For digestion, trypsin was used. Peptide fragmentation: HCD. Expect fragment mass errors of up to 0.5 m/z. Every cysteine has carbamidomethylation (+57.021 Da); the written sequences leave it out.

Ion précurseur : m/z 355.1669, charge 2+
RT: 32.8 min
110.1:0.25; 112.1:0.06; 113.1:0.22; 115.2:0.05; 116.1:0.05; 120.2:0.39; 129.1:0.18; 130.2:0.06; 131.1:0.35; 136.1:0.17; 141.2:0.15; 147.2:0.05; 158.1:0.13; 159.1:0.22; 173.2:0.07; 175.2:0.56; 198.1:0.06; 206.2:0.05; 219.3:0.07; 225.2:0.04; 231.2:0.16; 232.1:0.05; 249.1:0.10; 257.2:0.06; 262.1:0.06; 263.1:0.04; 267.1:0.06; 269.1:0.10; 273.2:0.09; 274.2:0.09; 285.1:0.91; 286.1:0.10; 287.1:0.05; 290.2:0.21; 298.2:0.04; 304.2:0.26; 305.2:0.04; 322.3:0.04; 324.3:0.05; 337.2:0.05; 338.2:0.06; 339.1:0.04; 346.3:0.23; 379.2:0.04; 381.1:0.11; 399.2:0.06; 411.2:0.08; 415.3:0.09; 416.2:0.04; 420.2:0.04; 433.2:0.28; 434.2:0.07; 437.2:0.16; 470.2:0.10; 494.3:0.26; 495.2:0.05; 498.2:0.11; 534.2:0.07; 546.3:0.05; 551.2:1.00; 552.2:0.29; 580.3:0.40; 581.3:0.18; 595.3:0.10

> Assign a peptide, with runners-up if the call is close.
GTGGFDR
ID confidence: 0.99
Close rivals: none close

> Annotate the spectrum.
175.2,y1
290.2,y2
437.2,y3
494.3,y4
551.2,y5
159.1,b2
273.2,b4
158.1,y1-NH3
534.2,y5-NH3
141.2,b2-H2O
198.1,b3-H2O
131.1,a2
346.3,precursor-H2O(2+)
120.2,immonium F
495.2,y4 M+1
552.2,y5 M+1